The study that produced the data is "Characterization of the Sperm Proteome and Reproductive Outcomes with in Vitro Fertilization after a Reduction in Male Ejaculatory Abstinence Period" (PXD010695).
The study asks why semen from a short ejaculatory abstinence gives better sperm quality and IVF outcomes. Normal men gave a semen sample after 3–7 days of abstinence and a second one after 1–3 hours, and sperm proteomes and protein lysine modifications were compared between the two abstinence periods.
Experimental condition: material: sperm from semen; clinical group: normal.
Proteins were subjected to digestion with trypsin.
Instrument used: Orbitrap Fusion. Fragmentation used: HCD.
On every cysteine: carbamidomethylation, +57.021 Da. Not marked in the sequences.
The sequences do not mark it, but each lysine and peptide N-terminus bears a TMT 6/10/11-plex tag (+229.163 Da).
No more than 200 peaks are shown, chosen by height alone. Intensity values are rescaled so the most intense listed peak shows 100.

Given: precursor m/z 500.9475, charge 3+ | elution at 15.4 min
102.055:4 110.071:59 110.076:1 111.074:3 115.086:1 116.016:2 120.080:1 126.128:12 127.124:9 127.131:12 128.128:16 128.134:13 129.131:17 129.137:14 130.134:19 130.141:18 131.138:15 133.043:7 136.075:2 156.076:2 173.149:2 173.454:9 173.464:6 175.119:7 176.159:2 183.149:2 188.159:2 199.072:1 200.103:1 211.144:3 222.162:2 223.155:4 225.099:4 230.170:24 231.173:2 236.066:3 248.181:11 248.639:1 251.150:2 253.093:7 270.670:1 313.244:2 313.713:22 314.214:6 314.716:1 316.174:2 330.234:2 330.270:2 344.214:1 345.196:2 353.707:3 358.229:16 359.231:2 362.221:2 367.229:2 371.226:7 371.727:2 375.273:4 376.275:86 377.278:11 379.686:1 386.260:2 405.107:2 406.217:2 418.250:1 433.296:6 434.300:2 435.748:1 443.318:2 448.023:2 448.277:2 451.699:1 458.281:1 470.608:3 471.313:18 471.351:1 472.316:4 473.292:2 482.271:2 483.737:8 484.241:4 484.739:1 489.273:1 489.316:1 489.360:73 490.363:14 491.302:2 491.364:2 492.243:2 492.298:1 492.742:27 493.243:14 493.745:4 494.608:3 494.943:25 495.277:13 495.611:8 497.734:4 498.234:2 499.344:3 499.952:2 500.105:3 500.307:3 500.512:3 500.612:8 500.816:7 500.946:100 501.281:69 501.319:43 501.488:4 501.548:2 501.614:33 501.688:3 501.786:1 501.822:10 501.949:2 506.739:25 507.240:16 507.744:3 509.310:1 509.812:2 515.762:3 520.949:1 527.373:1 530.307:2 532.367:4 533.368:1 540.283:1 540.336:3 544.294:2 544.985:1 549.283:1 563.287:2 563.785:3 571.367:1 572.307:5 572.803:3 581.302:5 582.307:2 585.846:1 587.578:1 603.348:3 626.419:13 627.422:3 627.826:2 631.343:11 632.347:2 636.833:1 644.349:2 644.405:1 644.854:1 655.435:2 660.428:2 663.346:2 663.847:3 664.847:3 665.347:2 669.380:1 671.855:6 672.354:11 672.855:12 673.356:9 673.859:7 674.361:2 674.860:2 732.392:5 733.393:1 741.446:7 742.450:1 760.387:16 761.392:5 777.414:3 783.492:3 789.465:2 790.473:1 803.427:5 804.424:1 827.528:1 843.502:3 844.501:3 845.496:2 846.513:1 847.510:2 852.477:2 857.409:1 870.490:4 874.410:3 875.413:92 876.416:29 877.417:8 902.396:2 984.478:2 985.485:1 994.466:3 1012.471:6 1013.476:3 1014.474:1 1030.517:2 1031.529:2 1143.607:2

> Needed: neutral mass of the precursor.
1499.821 Da, from (m/z − 1.00728) × 3.

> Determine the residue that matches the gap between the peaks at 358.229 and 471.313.
The gap equals 113.084 and corresponds to leucine or isoleucine (L/I), which has a residue mass of 113.084.

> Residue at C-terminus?
Lysine, i.e. K.

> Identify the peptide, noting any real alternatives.
QICEDHIK, 0.99

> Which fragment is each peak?
500.95 p^3, 875.41 b5, 376.28 y1, 489.36 y2, 501.28 p^3 iso1, 110.07 H immonium, 876.42 b5 iso1, 506.74 b6^2, 494.94 p-H2O^3, 230.17 tag ion, 313.71 y3^2, 130.13 tag reporter, 471.31 b2, 130.14 tag reporter, 129.13 tag reporter, 128.13 tag reporter, 358.23 b1, 760.39 b4, 507.24 b6^2 iso1, 131.14 tag reporter, 129.14 tag reporter, 490.36 y2 iso1, 495.28 p-H2O^3 iso1, 626.42 y3, 128.13 tag reporter, 127.13 tag reporter, 126.13 tag reporter, 377.28 y1 iso1, 631.34 b3, 127.12 tag reporter, 877.42 b5 iso2, 495.61 p-H2O^3 iso2, 371.23 y4^2, 741.45 y4, 133.04 C(cam) immonium, 253.09 int(DH), 314.21 y3^2 iso1, 1012.47 b6, 572.31 y7^2, 761.39 b4 iso1, 732.39 a4, 472.32 b2 iso1, 225.10 int(DH-CO), 223.16 int(HI-CO), 497.73 b6-H2O^2, 102.06 E immonium, 870.49 y5, 1013.48 b6 iso1, 627.42 y3 iso1, 515.76 y6^2, 603.35 a3, 994.47 b6-H2O, 507.74 b6^2 iso2, 111.07 H immonium iso1, 330.23 a1, 1030.52 y6, 359.23 b1 iso1, 443.32 a2, 632.35 b3 iso1, 231.17 tag ion iso1, 251.15 int(HI), 362.22 y4-H2O^2, 491.36 y2 iso2, 498.23 b6-H2O^2 iso1, 1031.53 y6 iso1, 984.48 a6, 1143.61 y7, 405.11 int(CED), 371.73 y4^2 iso1, 852.48 y5-H2O, 563.29 b7^2, 857.41 b5-H2O, 314.72 y3^2 iso2, 1014.47 b6 iso2, 985.49 a6 iso1, 435.75 y5^2, 742.45 y4 iso1, 733.39 a4 iso1, 471.35 y2-H2O

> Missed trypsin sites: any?
There are none.

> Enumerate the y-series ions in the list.
y1, y2, y3, y4, y5, y6 and y7.

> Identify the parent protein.
Cullin-4B (CUL4B, Q13620), residues 262 to 269.